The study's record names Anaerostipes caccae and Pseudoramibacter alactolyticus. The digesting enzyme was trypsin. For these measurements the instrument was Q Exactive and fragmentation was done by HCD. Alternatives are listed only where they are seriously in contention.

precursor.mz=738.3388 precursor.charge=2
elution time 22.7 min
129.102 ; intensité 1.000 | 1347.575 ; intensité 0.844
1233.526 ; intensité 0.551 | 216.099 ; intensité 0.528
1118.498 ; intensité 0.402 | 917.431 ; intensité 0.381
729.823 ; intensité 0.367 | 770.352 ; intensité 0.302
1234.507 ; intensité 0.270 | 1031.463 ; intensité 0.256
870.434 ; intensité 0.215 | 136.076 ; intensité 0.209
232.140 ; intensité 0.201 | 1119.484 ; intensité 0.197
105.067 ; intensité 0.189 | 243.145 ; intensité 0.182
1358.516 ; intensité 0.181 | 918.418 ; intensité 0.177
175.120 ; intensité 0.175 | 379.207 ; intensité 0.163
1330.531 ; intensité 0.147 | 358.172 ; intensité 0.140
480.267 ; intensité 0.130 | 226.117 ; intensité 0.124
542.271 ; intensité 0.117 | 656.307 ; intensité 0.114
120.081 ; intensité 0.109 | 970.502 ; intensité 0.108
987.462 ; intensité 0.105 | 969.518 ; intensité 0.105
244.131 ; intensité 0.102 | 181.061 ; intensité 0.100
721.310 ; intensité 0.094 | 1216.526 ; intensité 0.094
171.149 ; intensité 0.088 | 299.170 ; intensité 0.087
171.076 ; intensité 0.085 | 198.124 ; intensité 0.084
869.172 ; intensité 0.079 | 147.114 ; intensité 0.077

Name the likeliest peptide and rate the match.
KNDSNFNNYFGR
Reliability: 99%

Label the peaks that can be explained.
* 120.081 = Imm-F
* 136.076 = Imm-Y
* 175.120 = y1
* 226.117 = b2-NH3
* 232.140 = y2
* 243.145 = b2
* 358.172 = b3
* 379.207 = y3
* 542.271 = y4
* 656.307 = y5
* 729.823 = precursor-NH3++
* 770.352 = y6
* 917.431 = y7
* 1031.463 = y8
* 1118.498 = y9
* 1233.526 = y10
* 1330.531 = y11-NH3
* 1347.575 = y11

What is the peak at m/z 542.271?
m/z: 542.271 | Ion: y4 | Description: the last 4 residues (YFGR), charge 1+